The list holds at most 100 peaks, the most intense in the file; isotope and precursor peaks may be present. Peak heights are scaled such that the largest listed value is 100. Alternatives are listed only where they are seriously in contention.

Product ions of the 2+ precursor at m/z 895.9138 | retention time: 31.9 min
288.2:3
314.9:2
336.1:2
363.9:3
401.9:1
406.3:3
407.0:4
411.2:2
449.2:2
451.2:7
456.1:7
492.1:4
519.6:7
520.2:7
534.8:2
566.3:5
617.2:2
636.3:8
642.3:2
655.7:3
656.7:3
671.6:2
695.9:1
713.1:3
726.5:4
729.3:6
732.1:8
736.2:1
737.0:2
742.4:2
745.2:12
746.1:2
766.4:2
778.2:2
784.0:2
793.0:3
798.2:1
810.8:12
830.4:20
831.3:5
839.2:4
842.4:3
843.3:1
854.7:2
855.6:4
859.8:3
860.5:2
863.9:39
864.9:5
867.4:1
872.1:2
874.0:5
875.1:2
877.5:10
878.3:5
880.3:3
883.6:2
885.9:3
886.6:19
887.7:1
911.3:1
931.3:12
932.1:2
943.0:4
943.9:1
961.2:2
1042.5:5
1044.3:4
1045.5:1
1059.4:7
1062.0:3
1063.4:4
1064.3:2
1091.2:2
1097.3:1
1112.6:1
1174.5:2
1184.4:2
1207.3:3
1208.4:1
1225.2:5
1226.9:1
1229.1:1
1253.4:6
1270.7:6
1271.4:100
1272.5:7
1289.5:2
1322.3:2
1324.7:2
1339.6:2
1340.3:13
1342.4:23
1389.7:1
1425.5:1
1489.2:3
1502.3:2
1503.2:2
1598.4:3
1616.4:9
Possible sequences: {"IGMM[Oxidation]APDQTTYDYLR": "80%", "IGM[Oxidation]MAPDQTTYDYLR": "20%"}
Same sequence; the site is what is uncertain.
Protein: 3-isopropylmalate dehydratase large subunit (leuC, A0A2T5IAZ2)
Position in protein: 229-243
Species: Trichococcus patagoniensis
Fragment ions (top candidate):
mz,ion
288.2,y2
449.2,b4
451.2,y3
492.1,a5
520.2,b5
566.3,y4
636.3,y10^2+
729.3,y5
732.1,b7
745.2,y12^2+
810.8,y13^2+
830.4,y6
831.3,y6 13C
842.4,b8-18
886.6,parent-18^2+
931.3,y7
961.2,b9
1044.3,b10-18
1059.4,y8
1207.3,b11-18
1253.4,y10-18
1271.4,y10
1272.5,y10 13C
1322.3,b12-18
1340.3,b12
1342.4,y11
1616.4,b14

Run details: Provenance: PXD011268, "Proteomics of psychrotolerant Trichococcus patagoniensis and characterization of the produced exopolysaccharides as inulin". Biological source: Trichococcus patagoniensis. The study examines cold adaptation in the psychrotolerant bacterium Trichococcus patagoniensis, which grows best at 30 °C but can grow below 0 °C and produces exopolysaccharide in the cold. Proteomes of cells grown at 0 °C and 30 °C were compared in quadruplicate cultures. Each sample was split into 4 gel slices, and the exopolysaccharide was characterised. Experimental condition: strain: DSM 18806T; material: cells; treatment: growth at 0 °C; extract: French press lysate, in-gel tryptic digest; fraction: gel slice b. Enzymatic digestion was performed using trypsin. Fragmentation by CID; spectra measured on LTQ Orbitrap. Fragment masses are of low resolution, good to about 0.5 m/z.